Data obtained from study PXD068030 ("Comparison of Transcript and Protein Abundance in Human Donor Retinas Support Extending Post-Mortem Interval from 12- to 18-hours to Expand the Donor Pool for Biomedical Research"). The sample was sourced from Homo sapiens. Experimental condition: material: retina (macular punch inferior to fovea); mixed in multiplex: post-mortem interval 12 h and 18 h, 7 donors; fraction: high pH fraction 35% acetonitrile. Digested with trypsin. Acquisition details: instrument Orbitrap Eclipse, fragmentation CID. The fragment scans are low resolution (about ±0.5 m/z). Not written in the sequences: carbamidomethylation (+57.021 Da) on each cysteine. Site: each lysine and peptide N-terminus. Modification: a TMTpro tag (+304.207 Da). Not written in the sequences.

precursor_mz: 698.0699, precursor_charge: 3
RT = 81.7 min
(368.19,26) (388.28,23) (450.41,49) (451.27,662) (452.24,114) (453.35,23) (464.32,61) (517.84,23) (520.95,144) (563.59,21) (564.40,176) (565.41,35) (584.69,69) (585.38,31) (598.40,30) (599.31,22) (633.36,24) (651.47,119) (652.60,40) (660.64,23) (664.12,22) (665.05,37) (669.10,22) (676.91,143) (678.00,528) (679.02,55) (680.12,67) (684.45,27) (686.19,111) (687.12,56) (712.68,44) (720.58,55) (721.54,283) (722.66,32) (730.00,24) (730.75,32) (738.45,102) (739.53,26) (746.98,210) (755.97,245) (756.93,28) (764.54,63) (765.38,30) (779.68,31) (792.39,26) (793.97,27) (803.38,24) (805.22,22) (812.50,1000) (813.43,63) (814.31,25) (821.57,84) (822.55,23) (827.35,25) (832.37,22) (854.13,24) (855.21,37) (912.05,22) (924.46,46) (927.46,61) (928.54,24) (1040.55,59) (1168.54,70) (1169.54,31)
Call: SISTAYLQWSSLK - almost certain, 99%
Calculated monoisotopic mass: 2091.1861 Da | Precursor mass error: +0.8 ppm | Intensity explained: 70% | Cleavages seen: 8 of 12 | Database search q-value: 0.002 | Neutral mass: 2091.188 Da
Peak identities: 451.27 = y1; 452.24 = y1 13C; 520.95 = b7++; 564.40 = y2; 565.41 = y2 13C; 633.36 = y3-H2O; 651.47 = y3; 652.60 = y3 13C; 665.05 = y8++; 678.00 = b9++; 721.54 = b10++; 738.45 = y4; 739.53 = y4 13C; 755.97 = b11-H2O++; 764.54 = b5; 765.38 = b5 13C; 812.50 = b12-H2O++; 821.57 = b12++; 924.46 = y5; 927.46 = b6; 928.54 = b6 13C; 1040.55 = b7; 1168.54 = b8; 1169.54 = b8 13C